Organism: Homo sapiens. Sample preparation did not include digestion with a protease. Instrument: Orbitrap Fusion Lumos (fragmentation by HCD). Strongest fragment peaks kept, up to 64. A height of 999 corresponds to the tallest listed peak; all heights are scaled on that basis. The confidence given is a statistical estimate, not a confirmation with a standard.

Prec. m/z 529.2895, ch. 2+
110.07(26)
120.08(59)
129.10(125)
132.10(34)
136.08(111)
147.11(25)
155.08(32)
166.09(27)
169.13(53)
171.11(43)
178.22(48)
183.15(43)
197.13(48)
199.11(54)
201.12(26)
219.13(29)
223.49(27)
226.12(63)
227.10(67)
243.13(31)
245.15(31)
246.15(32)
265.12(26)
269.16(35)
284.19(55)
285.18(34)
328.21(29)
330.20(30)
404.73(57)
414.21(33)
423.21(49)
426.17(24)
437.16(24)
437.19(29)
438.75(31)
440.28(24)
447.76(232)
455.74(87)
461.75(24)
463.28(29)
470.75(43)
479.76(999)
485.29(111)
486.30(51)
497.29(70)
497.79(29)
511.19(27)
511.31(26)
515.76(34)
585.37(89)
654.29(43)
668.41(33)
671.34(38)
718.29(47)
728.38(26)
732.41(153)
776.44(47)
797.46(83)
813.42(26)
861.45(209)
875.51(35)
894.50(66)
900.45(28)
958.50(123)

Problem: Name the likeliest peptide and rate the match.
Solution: VPEM[Oxidation]VRPTL
Certainty: firm, 99%

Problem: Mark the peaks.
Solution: y1 (132.10), a2 (169.13), internal-PT-28 (171.11), b2 (197.13), internal-PT (199.11), internal-PE (227.10), y5-18^2 (284.19), y3 (330.20), y8-64^2 (447.76), y8-18^2 (470.75), y8^2 (479.76), y4 (486.30), p-64^2 (497.29), y5 (585.37), y6-64 (668.41), b6 (728.38), y6 (732.41), y7-64 (797.46), y7 (861.45), y8-64 (894.50), y8 (958.50)

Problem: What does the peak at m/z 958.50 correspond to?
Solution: What appears at m/z 958.50 is y8, namely the last 8 residues (PEMVRPTL), charge 1+.

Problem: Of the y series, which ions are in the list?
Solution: y1, y3, y4, y5, y6, y7 and y8.

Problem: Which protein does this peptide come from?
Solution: Aldo-keto reductase family 1 member D1 (AKR1D1, P51857), residues 94 to 102.

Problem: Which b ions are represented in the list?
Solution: b2 and b6.